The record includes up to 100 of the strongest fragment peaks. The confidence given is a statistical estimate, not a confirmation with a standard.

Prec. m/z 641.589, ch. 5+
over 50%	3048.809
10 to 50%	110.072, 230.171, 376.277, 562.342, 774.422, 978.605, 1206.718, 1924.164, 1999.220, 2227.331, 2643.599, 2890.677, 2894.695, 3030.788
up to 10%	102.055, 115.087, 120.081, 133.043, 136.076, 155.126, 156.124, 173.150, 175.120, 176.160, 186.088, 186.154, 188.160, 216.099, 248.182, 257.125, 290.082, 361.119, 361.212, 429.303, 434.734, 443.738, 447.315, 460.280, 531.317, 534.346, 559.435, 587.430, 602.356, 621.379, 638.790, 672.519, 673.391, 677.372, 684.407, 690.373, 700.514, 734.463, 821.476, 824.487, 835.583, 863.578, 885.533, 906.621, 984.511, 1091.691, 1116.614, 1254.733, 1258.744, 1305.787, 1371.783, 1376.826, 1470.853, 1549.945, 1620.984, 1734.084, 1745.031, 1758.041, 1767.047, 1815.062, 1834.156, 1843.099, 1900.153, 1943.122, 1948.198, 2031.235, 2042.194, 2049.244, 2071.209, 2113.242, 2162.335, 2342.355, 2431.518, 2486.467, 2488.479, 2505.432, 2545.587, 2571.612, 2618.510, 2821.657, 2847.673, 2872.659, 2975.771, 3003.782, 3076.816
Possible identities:
* (+229.16)-K(+229.16)LYDIDVAK(+229.16)VNTLIRPDGEK(+229.16) (0.99)
Elemental formula: C134[13C]16H251N31[15N]4O40 | Monoisotopic mass: 3202.9101 Da | Backbone bonds with an ion: 14 of 19 | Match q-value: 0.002 | From protein: Large ribosomal subunit protein uL23 (RPL23A, P62750) | Taxon: Homo sapiens | Neutral mass: 3202.909 Da
Peak labels: 102.055 (imm(E)) | 136.076 (imm(Y)) | 230.171 (whole tag) | 376.277 (y1) | 559.435 (a1) | 562.342 (y3) | 587.430 (b1) | 672.519 (a2) | 677.372 (y4) | 700.514 (b2) | 774.422 (y5) | 835.583 (a3) | 863.578 (b3) | 978.605 (b4) | 1091.691 (b5) | 1206.718 (b6) | 1305.787 (b7) | 1371.783 (y10) | 1376.826 (b8) | 1470.853 (y11) | 1734.084 (b9) | 2113.242 (y15)

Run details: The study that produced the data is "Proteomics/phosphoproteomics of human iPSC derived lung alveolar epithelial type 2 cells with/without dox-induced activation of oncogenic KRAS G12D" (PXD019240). Derived from Homo sapiens. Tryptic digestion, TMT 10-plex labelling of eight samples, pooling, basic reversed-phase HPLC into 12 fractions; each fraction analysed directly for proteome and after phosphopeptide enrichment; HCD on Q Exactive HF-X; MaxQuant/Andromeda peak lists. The sample: strain: iPSC line with NKX2-1 GFP and SFTPC tdTomato reporters; material: iPSC-derived alveolar epithelial type 2 cells; genotype: doxycycline-inducible KRAS G12D in AAVS1; extract: whole proteome; tmt mix: doxycycline vs vehicle. Proteins were cut into peptides with trypsin. Mass spectrometer: Q Exactive HF-X. Fragments with a clear isotope pattern were recalculated as singly charged ions.